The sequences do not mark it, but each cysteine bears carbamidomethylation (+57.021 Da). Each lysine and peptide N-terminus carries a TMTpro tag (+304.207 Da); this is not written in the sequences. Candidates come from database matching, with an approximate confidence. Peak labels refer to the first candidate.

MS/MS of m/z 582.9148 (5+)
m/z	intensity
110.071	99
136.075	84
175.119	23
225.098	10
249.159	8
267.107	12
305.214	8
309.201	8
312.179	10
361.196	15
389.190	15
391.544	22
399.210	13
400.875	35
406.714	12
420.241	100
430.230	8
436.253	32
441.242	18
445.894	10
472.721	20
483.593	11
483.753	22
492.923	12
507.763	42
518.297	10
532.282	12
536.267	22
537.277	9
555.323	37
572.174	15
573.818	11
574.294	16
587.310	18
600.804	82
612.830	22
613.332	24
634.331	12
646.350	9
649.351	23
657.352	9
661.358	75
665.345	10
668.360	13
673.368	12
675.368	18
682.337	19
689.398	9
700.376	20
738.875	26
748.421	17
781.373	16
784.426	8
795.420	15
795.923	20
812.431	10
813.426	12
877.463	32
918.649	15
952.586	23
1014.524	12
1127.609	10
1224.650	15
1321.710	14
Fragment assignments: {"175.119": "y1 +R", "312.179": "y2 +H", "399.210": "y3 +S", "536.267": "y4 +H", "649.351": "y5 +I", "748.421": "y6 +V", "877.463": "y7 +E", "1014.524": "y8 +H", "507.763": "y8²⁺", "1127.609": "y9 +I", "1224.650": "y10 +P", "612.830": "y10²⁺", "1321.710": "y11 +P", "661.358": "y11²⁺", "441.242": "y11³⁺", "700.376": "y18³⁺", "420.241": "b1 +D", "675.368": "b4 +PAS", "812.431": "b5 +H", "406.714": "b5²⁺", "483.753": "b7²⁺ +PG", "532.282": "b8²⁺ +P", "600.804": "b9²⁺ +H", "400.875": "b9³⁺", "682.337": "b10²⁺ +Y", "738.875": "b11²⁺ +L", "492.923": "b11³⁺", "795.420": "b12²⁺ +L", "430.230": "y7-H2O²⁺", "657.352": "b4-H2O", "784.426": "a5", "225.098": "int. SH", "267.107": "int. HE", "389.190": "int. HPGP", "574.294": "int. PPIHE", "673.368": "int. PPIHEV", "689.398": "int. PIHEVI", "110.071": "immonium H", "136.075": "immonium Y", "305.214": "whole tag", "613.332": "y10²⁺ M+1", "795.923": "b12²⁺ M+1"}
Likeliest peptide: DPASHPGPHYLLPPIHEVIHSHR, probability 99%
Modified residues: only the fixed ones
Elemental formula: C127[13C]7H201N37[15N]2O34
Monoisotopic mass: 2909.5374 Da
Share of listed intensity explained: 76%
Residues whose order the peaks leave open: P2-S4, P6-G7

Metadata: This sample is of Homo sapiens origin. The peptides result from digestion with trypsin. The fragmentation method was HCD, and the measurements were made on Orbitrap Astral.